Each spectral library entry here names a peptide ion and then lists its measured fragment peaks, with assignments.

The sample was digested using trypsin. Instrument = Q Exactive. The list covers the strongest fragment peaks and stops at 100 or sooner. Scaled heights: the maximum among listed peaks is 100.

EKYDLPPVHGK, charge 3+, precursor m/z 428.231
[
x 129.102, y 49, assignment y1-H2O
x 134.009, y 6
x 136.076, y 14, assignment immonium Y
x 140.071, y 3
x 143.118, y 3
x 145.043, y 3
x 147.113, y 3, assignment y1
x 162.005, y 3
x 166.061, y 3
x 169.134, y 3
x 171.078, y 3
x 171.114, y 3
x 173.129, y 9
x 175.119, y 5
x 179.031, y 9
x 185.166, y 18
x 195.088, y 14
x 195.111, y 3
x 201.124, y 7
x 203.102, y 8
x 204.134, y 10, assignment y2
x 207.027, y 5
x 207.114, y 6
x 213.099, y 6
x 217.083, y 4
x 222.125, y 6
x 231.100, y 4
x 233.093, y 3
x 237.135, y 7
x 240.134, y 15, assignment b2-H2O
x 251.104, y 3
x 258.146, y 6, assignment b2
x 265.130, y 3
x 269.161, y 4, assignment y5^2
x 279.099, y 6
x 309.190, y 3
x 311.166, y 3
x 322.152, y 6
x 323.185, y 6, assignment y3-H2O
x 331.521, y 3
x 334.189, y 9, assignment int PVH
x 341.194, y 37, assignment y3
x 351.539, y 6
x 353.220, y 4
x 355.161, y 3
x 357.875, y 3
x 371.231, y 5
x 374.880, y 6
x 375.550, y 3
x 377.247, y 3
x 385.188, y 5
x 409.217, y 6
x 412.237, y 3
x 421.211, y 3, assignment b3
x 421.263, y 7
x 422.416, y 4
x 430.224, y 3
x 431.239, y 5, assignment int PPVH
x 440.262, y 8, assignment y4
x 450.245, y 3
x 462.272, y 3
x 468.247, y 3
x 476.011, y 2
x 476.778, y 4
x 500.217, y 3
x 506.274, y 6
x 518.224, y 20, assignment b4-H2O
x 519.302, y 3
x 524.303, y 9
x 527.299, y 4
x 535.305, y 14
x 536.238, y 8, assignment b4
x 537.314, y 87, assignment y5
x 548.273, y 4
x 586.295, y 3
x 587.310, y 5
x 603.319, y 4
x 613.300, y 4
x 615.278, y 4
x 616.366, y 4
x 621.332, y 3
x 623.374, y 9
x 631.310, y 27, assignment b5-H2O
x 633.296, y 7
x 634.367, y 100, assignment y6
x 649.320, y 15, assignment b5
x 736.451, y 3
x 823.498, y 4
x 840.520, y 48
x 851.520, y 12
x 943.533, y 4
x 950.516, y 9
x 969.563, y 35
x 1053.605, y 15
x 1070.606, y 91
x 1168.670, y 10
x 1174.620, y 25
x 1207.592, y 16
x 1264.652, y 9
x 1283.692, y 7
]
Posterior probability: 99%

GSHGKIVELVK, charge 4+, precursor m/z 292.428
[
x 129.102, y 79, assignment y1-H2O
x 130.086, y 79, assignment y1-NH3
x 136.075, y 8
x 145.061, y 4, assignment b2
x 147.113, y 100, assignment y1
x 170.060, y 6
x 173.129, y 4
x 175.119, y 7
x 180.136, y 5, assignment y3^2
x 183.150, y 5
x 185.165, y 19, assignment int IV-CO
x 186.124, y 11, assignment int GK
x 195.087, y 9, assignment int HG
x 195.113, y 5
x 197.129, y 7
x 200.140, y 4
x 202.796, y 10
x 208.072, y 5
x 209.631, y 6
x 211.145, y 6
x 213.161, y 7, assignment int IV
x 223.108, y 10
x 225.099, y 25, assignment int SH
x 228.171, y 8, assignment y2-H2O
x 234.099, y 6
x 244.142, y 6
x 246.099, y 12
x 246.182, y 61, assignment y2
x 248.156, y 6
x 264.109, y 8, assignment b3-H2O
x 277.169, y 2
x 280.173, y 3
x 281.198, y 7
x 281.660, y 7, assignment b6-H2O^2
x 282.121, y 15, assignment b3
x 286.152, y 3
x 290.664, y 6, assignment b6^2
x 299.207, y 3, assignment int GKI
x 317.196, y 5
x 323.182, y 7, assignment int HGK
x 323.672, y 3
x 327.206, y 2
x 331.193, y 4, assignment b7-H2O^2
x 332.182, y 23
x 333.193, y 2
x 335.548, y 3
x 339.142, y 9, assignment b4
x 356.169, y 6
x 359.270, y 15, assignment y3
x 365.892, y 3
x 366.233, y 7
x 368.215, y 6
x 370.281, y 13
x 370.559, y 5, assignment y10^3
x 382.216, y 1
x 391.223, y 1
x 396.216, y 5
x 402.245, y 5
x 418.257, y 7
x 434.286, y 6, assignment y8-H2O^2
x 438.762, y 4
x 467.238, y 14, assignment b5
x 470.299, y 17, assignment y4-H2O
x 507.341, y 34
x 552.321, y 14
x 562.311, y 9, assignment b6-H2O
x 578.268, y 30
x 580.321, y 11, assignment b6
x 594.373, y 46
x 651.395, y 74, assignment a7
x 663.369, y 10
x 664.363, y 2
x 679.390, y 39, assignment b7
x 691.350, y 29
x 735.415, y 39
x 762.429, y 10
x 780.435, y 19
x 807.450, y 22
x 866.396, y 5
x 1091.657, y 92, assignment y10-H2O
]
Posterior probability: 99%

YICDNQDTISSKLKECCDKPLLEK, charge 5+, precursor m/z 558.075
[
x 129.102, y 35, assignment y1-H2O
x 130.086, y 7, assignment y1-NH3
x 131.027, y 6
x 136.076, y 53, assignment immonium Y
x 144.066, y 2
x 147.113, y 7, assignment y1
x 183.149, y 6, assignment int PL-CO
x 187.144, y 14, assignment int TI-CO
x 189.088, y 3, assignment int DT-CO
x 189.106, y 2, assignment int IC-CO
x 191.049, y 3, assignment int CD-CO
x 197.165, y 2
x 211.144, y 8, assignment int PL
x 212.067, y 2
x 215.140, y 3, assignment int TI
x 217.082, y 2, assignment int DT
x 217.101, y 2, assignment int IC
x 219.044, y 5, assignment int CD
x 226.083, y 3
x 226.118, y 2
x 230.078, y 2, assignment int DN
x 240.134, y 3
x 242.187, y 2, assignment int KL
x 243.110, y 1, assignment int NQ
x 249.160, y 57, assignment a2
x 258.145, y 7, assignment y2-H2O
x 276.155, y 4, assignment y2
x 277.155, y 17, assignment b2
x 284.161, y 2
x 303.167, y 2, assignment int SSK
x 312.156, y 1
x 315.077, y 2
x 323.100, y 1
x 324.228, y 4, assignment int PLL
x 333.086, y 3, assignment int CDN
x 341.110, y 2
x 350.113, y 2
x 380.164, y 4, assignment b3
x 389.239, y 5, assignment y3
x 395.193, y 2
x 398.240, y 4
x 416.251, y 5, assignment int ISSK
x 431.262, y 3
x 439.109, y 2
x 453.272, y 3, assignment int PLLE
x 495.191, y 5, assignment b4
x 502.325, y 3, assignment y4
x 591.223, y 3, assignment b5-H2O
x 599.376, y 27, assignment y5
x 609.235, y 4, assignment b5
x 623.802, y 6
x 626.259, y 9
x 702.255, y 2
x 707.280, y 2
x 727.481, y 6
x 737.290, y 4, assignment b6
x 759.047, y 3
x 772.263, y 2
x 818.266, y 2
x 820.371, y 3
x 835.293, y 3, assignment b7-NH3
x 852.318, y 3, assignment b7
x 935.344, y 2
x 945.512, y 2, assignment y8
x 953.352, y 3
x 994.432, y 3
x 1031.484, y 1, assignment y9-NH3
x 1048.519, y 8, assignment y9
x 1122.526, y 2
x 1159.547, y 3, assignment y10-H2O
x 1177.561, y 7, assignment y10
x 1305.648, y 4, assignment y11
x 1418.725, y 6, assignment y12
x 1574.794, y 3
x 1633.867, y 11, assignment y14
x 1702.892, y 3, assignment y15-H2O
x 1720.895, y 91, assignment y15
x 1833.981, y 46, assignment y16
x 1935.026, y 62, assignment y17
x 2032.038, y 13, assignment y18-H2O
x 2049.041, y 2
x 2050.055, y 75, assignment y18
x 2052.058, y 4
x 2143.080, y 4
x 2160.092, y 8, assignment y19-H2O
x 2178.125, y 6, assignment y19
x 2257.124, y 7
x 2276.133, y 5
x 2292.151, y 20, assignment y20
x 2390.160, y 4, assignment y21-NH3
x 2407.184, y 6, assignment y21
x 2418.153, y 4
x 2475.155, y 29
x 2493.173, y 67, assignment b22-H2O
x 2510.196, y 100, assignment y22
x 2623.274, y 13, assignment y23
x 2751.293, y 13
x 2767.334, y 6
x 2769.323, y 35
x 2786.344, y 36, assignment precursor
]
Posterior probability: 99%